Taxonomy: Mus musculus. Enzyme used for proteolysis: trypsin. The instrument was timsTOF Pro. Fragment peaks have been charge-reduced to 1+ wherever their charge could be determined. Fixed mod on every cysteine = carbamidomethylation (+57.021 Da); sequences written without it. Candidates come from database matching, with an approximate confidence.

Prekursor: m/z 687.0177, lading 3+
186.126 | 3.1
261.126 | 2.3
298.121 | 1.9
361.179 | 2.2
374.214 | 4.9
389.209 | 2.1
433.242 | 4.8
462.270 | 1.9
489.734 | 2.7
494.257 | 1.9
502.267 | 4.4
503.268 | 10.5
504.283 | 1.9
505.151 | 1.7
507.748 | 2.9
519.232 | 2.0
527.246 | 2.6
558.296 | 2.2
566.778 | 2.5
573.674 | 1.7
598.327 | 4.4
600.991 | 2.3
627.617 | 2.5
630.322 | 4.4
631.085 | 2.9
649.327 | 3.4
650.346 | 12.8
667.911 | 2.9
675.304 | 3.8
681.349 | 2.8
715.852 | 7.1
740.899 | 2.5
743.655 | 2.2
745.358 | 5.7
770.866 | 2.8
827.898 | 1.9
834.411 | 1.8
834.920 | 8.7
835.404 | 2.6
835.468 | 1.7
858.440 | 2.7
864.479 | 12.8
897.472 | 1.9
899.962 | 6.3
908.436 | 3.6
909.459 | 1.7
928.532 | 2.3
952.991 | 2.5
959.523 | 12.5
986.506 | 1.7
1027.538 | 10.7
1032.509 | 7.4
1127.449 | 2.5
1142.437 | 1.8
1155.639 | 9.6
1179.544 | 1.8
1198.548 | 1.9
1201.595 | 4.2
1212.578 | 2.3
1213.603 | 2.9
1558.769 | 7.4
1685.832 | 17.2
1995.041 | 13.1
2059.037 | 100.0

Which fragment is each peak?
m/z 2059.037: p
m/z 1685.832: y13
m/z 650.346: y5
m/z 864.479: y6
m/z 1027.538: y7
m/z 503.268: y4
m/z 834.920: y13-NH3++
m/z 1032.509: b9
m/z 899.962: y14++
m/z 745.358: b6
m/z 374.214: b3
m/z 502.267: b4
m/z 630.322: b5
m/z 1201.595: y9
m/z 649.327: y10-NH3++
m/z 770.866: y12-NH3++
m/z 681.349: p-NH3+++
m/z 858.440: b7
m/z 261.126: b2
m/z 834.411: y13-H2O++

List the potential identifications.
M[Oxidation]LLQQDLSSYK[hydroxyisobutyryl]FPHLH [90%]

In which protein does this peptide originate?
Acyl-coenzyme A synthetase ACSM2, mitochondrial (Acsm2, Q8K0L3), residues 318 to 333.

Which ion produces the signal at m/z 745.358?
m/z 745.358 corresponds to b6, i.e. the first 6 residues (MLLQQD), charge 1+.

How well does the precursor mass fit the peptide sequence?
m/z calculated: 687.0154. Resulting error: +3.3 ppm.

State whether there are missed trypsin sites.
No site was missed.